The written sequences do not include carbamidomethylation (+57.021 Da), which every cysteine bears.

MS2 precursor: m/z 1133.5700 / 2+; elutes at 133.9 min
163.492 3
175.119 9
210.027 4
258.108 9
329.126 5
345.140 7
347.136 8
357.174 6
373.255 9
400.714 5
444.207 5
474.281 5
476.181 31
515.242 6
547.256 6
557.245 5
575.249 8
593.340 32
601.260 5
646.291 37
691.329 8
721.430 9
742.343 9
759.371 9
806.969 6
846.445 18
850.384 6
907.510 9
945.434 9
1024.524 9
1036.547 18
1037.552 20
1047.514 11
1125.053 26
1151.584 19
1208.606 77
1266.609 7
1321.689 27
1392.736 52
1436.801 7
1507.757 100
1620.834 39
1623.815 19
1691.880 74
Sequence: MSQEVAIDALGDEWKGYVVR
Confidence: good
Modified residues: none
Formula: C100H156N26O32S
Monoisotopic mass: 2265.1100 Da
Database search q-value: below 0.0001
Species: Caenorhabditis elegans
Stretches of unproven order: M1-S2, G16-Y17
Annotated peaks: 175.119 [y1], 258.108 [internal QE], 329.126 [b3-18], 345.140 [internal SQE], 347.136 [b3], 357.174 [internal QEV], 373.255 [y3], 444.207 [internal SQEV], 476.181 [b4], 547.256 [a5], 557.245 [b5-18], 575.249 [b5], 593.340 [y5], 646.291 [b6], 721.430 [y6], 742.343 [b7-17], 759.371 [b7], 846.445 [y15(2+)], 907.510 [y7], 945.434 [b9], 1024.524 [y18(2+)], 1036.547 [y8], 1037.552 [y8 M+1], 1125.053 [parent-17(2+)], 1151.584 [y9], 1208.606 [y10], 1321.689 [y11], 1392.736 [y12], 1507.757 [y13], 1620.834 [y14], 1691.880 [y15]

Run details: Organism(s): Caenorhabditis elegans. Sample details: material: whole worms; extract: tryptic digest of worm lysate. The protease here was trypsin. MS instrument: Q Exactive.